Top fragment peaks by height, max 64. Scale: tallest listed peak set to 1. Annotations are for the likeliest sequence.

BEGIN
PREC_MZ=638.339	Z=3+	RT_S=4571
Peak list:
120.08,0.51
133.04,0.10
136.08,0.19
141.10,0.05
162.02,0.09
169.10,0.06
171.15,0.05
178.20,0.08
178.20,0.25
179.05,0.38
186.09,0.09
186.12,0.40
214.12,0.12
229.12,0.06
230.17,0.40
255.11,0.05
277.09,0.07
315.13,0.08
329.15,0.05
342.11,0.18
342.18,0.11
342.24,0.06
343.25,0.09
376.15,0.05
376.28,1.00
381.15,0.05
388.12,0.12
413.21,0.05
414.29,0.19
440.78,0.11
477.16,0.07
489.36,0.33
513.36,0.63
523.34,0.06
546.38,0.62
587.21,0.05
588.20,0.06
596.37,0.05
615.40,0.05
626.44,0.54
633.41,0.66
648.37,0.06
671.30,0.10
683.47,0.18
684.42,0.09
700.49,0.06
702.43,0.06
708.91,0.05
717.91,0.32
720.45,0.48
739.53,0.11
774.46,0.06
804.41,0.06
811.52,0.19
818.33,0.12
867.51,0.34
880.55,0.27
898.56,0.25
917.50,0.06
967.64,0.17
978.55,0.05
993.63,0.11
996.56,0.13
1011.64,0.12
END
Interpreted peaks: immonium F at 120.08; immonium C(cam) at 133.04; immonium Y at 136.08; y1 at 179.05; whole tag at 230.17; internal GQE at 315.13; y2 at 342.11; b1 at 343.25; b2 at 414.29; b3 at 513.36; b4 at 626.44; b5 at 683.47; b6 at 811.52; b7-H2O at 880.55; b7 at 898.56; b8-H2O at 993.63; b8 at 1011.64
Putative peptide: [+229.1629]-IAVIGQSLFGQEVYC[+57.0215]
Match confidence: high, 99%
Modifications: a TMT 6/10/11-plex tag on the N-terminus and carbamidomethylation on C15; Matched intensity: 38%; Bonds covered: 10 of 14; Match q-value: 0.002; Protein: Cytosolic 10-formyltetrahydrofolate dehydrogenase (Aldh1l1, Q8R0Y6); Organism: Mus musculus; Peptide ends: one end was not made by the enzyme; Residues the ladder does not order: F9-V13

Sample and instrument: Sample species: Mus musculus. Experimental condition: run type: fraction series; material: liver; genotype: Hlcs floxed; time: 24 h fasted; tmt mix: eGFP-injected control and iCre-injected Hlcs liver knockout; fraction: 12. Cleavage enzyme: trypsin. Spectra from Orbitrap Fusion Lumos, fragmentation method HCD.